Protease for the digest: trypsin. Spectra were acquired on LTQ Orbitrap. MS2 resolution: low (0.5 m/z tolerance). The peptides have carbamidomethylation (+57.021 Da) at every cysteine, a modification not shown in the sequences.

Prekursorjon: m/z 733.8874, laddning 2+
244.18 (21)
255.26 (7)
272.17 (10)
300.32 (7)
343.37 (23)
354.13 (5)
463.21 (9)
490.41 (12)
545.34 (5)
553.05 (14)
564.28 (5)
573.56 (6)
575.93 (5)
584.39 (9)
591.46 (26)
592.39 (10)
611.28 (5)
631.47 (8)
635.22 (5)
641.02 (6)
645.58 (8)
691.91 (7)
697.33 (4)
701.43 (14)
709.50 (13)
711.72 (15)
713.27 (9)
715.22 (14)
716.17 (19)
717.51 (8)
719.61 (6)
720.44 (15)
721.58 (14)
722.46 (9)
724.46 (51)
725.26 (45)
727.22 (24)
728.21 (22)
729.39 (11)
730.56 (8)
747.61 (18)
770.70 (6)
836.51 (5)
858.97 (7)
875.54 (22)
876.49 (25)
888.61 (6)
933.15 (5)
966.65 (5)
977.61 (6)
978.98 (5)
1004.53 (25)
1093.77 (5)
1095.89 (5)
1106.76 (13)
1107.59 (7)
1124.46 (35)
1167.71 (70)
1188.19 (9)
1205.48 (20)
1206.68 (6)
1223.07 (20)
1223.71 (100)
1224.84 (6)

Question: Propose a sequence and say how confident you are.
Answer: WLYEQGVTFVPK
Estimated probability: 99%
Competing matches: none

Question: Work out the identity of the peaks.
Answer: 244.18 -> y2, 272.17 -> a2, 300.32 -> b2, 343.37 -> y3, 463.21 -> b3, 490.41 -> y4, 564.28 -> a4, 573.56 -> y5-H2O, 584.39 -> y10^2, 591.46 -> y5, 592.39 -> b4, 641.02 -> y11^2, 720.44 -> b5, 724.46 -> p-H2O^2, 747.61 -> y7, 875.54 -> y8, 876.49 -> b7, 977.61 -> b8, 1004.53 -> y9, 1124.46 -> b9, 1167.71 -> y10, 1223.71 -> b10, 1224.84 -> b10 M+1